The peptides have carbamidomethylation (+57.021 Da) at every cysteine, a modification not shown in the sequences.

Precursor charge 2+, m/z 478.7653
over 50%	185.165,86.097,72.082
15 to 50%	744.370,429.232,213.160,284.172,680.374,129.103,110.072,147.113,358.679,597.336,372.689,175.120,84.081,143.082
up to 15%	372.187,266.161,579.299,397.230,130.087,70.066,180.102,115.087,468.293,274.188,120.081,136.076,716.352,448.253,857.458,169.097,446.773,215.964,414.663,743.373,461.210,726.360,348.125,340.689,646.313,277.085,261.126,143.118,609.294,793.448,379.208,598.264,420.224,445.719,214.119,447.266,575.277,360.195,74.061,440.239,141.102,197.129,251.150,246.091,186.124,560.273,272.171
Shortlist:
#1 VLM[Oxidation]EAIHK [0.99]
Modified residues: oxidation on M3 | Chemical formula: C42H73N11O12S | Monoisotopic mass: 955.5161 Da | Precursor mass error: -0.0 ppm | Matched intensity: 70% | Bonds covered: 7 of 7 | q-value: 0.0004 | Species: Ectocarpus siliculosus | Observed mass: 955.516 Da
Interpreted peaks: y1 147.113, y2 284.172, y4 468.293, y5 597.336, y6 744.370, y6++ 372.689, y7 857.458, y7++ 429.232, b2 213.160, b3 360.195, b5 560.273, y1-H2O 129.103, y1-NH3 130.087, y2-H2O 266.161, y6-CH4SO 680.374, y6-H2O 726.360, y6-CH4SO++ 340.689, y7-CH4SO++ 397.230, y7-H2O++ 420.224, a2 185.165, internal IH 251.150, internal LM[Oxidation] 261.126, internal M[Oxidation]E 277.085, internal M[Oxidation]EA 348.125, internal LM[Oxidation]EA 461.210, immonium V 72.082, immonium K-NH3 84.081, immonium L/I 86.097, immonium H 110.072

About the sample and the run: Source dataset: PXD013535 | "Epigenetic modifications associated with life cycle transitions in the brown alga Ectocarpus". The sample material stems from Ectocarpus siliculosus. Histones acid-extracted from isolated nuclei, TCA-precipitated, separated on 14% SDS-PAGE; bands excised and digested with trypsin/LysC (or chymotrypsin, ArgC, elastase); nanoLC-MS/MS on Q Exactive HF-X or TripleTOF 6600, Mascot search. Experimental condition: strain: Ec32; material: histones from isolated nuclei; extract: acid-extracted histones, SDS-PAGE gel band, protease digest. Digest: trypsin. Spectra were acquired by HCD fragmentation; the instrument was Q Exactive HF-X.